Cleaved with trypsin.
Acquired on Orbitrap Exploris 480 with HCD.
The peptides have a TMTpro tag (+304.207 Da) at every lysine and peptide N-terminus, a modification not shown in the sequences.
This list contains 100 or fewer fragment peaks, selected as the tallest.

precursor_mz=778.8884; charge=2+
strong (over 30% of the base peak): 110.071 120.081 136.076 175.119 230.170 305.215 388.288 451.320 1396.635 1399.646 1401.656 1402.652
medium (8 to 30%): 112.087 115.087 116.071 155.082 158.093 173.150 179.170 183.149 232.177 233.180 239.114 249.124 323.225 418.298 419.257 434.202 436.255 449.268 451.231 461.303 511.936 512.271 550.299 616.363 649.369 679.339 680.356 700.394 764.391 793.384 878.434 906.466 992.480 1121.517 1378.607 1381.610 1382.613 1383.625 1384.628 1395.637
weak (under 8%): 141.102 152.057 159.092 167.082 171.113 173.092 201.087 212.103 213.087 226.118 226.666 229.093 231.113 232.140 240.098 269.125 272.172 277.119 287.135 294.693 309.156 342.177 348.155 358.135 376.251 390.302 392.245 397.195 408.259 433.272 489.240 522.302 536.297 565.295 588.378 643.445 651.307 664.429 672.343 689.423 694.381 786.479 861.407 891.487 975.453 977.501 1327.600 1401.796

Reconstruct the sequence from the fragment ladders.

The precursor has m/z 778.8884 and charge 2+, which gives a neutral mass of 1555.762 Da.

y ladder (C-terminus first), start = water + proton (19.018):
y1 175.119: +156.101 = R
y3 451.231: +276.112 = tentatively E + F, order unknown
y5 651.307: +200.076 = tentatively A + E, or C + P, order unknown
y6 764.391: +113.084 = L/I
y7 878.434: +114.043 = N
y8 992.480: +114.046 = N
y9 1121.517: +129.037 = E
Gap from the last y ion to MH+: 435.25 = M with the terminal +304.21

b-ion series, N-terminus onward, starting at 1.007 (a proton):
b1 436.255: +435.248 = M with the terminal +304.21
b2 565.295: +129.040 = E
b3 679.339: +114.044 = N
b4 793.384: +114.045 = N
b5 906.466: +113.082 = L/I
b6 977.501: +71.035 = A

Given the precursor mass, the b ion at 977.501 and the y ion at 451.231 break bonds that are 129.04 apart: E

Sequence with mass gaps: MENNLAE[276.112 Da]R. Mass does not tell L from I, so L stands for either.

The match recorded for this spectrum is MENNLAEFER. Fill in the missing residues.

276.112: FE, 276.111 by calculation
Total: 1555.763 Da calculated, 1555.762 Da from the precursor.

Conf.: secure
Peak annotations: 112.087 immonium R-NH3, 120.081 immonium F, 158.093 y1-NH3, 175.119 y1, 287.135 y2-NH3, 305.215 cleaved tag, 342.177 internal-NNL, 348.155 internal-AEF, 358.135 internal-ENN, 408.259 a1, 434.202 y3-NH3, 436.255 b1, 451.231 y3, 565.295 b2, 651.307 y5, 679.339 b3, 764.391 y6, 793.384 b4, 861.407 y7-NH3, 878.434 y7, 906.466 b5, 975.453 y8-NH3, 977.501 b6, 992.480 y8, 1121.517 y9